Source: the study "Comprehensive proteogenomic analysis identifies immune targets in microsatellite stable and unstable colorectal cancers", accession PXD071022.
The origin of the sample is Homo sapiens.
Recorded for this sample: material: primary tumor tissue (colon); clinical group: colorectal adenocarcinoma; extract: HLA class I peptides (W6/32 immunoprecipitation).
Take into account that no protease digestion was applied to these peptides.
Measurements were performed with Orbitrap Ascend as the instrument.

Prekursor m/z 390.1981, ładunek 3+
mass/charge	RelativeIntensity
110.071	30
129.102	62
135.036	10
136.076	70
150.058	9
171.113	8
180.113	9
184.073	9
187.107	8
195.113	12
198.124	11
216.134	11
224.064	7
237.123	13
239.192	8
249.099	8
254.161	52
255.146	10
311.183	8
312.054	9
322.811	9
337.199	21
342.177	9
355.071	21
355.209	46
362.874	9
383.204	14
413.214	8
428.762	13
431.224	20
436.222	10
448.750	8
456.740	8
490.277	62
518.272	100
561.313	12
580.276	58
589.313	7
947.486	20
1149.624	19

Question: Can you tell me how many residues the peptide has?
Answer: Length: 11 residues.

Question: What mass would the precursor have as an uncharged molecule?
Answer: From (m/z − 1.00728) × 3 we get 1167.572 Da.

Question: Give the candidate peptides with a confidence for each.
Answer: RPTYAGSKSAM
Match probability: 99%

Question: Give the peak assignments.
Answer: 136.076 immonium Y, 150.058 y(1), 198.124 int. SK-H2O, 216.134 int. SK, 254.161 b(2), 337.199 b(3)-H2O, 355.209 b(3), 436.222 y(4), 490.277 a(4), 518.272 b(4), 561.313 a(5), 580.276 y(6), 589.313 b(5)

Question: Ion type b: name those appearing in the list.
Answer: b2, b3, b4 and b5.

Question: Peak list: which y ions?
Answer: y1, y4 and y6.

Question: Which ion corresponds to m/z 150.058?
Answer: m/z: 150.058 | Ion: y(1) | Description: the last residue (M), charge 1+